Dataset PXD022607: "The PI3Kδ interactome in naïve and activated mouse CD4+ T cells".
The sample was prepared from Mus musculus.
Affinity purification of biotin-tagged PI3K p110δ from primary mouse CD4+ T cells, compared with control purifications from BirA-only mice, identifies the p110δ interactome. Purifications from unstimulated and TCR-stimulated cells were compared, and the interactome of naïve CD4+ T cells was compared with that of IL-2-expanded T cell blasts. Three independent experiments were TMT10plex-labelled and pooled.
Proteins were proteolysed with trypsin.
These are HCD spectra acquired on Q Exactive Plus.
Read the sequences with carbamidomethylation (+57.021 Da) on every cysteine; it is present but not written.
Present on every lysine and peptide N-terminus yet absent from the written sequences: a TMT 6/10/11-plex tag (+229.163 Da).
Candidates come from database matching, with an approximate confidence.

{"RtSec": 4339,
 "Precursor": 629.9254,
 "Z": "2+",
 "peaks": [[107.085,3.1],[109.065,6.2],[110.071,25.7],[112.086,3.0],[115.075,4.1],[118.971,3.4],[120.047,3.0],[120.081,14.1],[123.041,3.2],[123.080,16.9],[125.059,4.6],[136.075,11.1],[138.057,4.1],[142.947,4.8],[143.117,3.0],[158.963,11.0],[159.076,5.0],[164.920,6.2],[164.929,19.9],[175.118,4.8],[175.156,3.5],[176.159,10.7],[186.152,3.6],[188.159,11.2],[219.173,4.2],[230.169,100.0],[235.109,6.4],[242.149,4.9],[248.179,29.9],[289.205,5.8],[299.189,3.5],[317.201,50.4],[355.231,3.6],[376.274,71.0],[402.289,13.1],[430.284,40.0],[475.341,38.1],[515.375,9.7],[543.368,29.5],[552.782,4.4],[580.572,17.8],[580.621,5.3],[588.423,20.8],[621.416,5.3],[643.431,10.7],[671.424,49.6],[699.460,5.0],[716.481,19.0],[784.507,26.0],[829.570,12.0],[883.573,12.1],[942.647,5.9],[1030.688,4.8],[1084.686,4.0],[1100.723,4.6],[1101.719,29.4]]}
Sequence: SLLQLVK
Assignment confidence: 0.50
Also possible: SILQLVK 0.50
Leucine and isoleucine cannot be told apart here.
Neutral mass: 1257.836 Da
Peak annotations (first sequence): 376.274 = y1 +K; 475.341 = y2 +V; 588.423 = y3 +L; 716.481 = y4 +Q; 829.570 = y5 +L; 942.647 = y6 +L; 317.201 = b1 +S; 430.284 = b2 +L; 543.368 = b3 +L; 671.424 = b4 +Q; 784.507 = b5 +L; 883.573 = b6 +V; 699.460 = y4-NH3; 289.205 = a1; 402.289 = a2; 515.375 = a3; 643.431 = a4; 621.416 = precursor-NH3(2+); 242.149 = internal LQ; 355.231 = internal LLQ; 230.169 = whole tag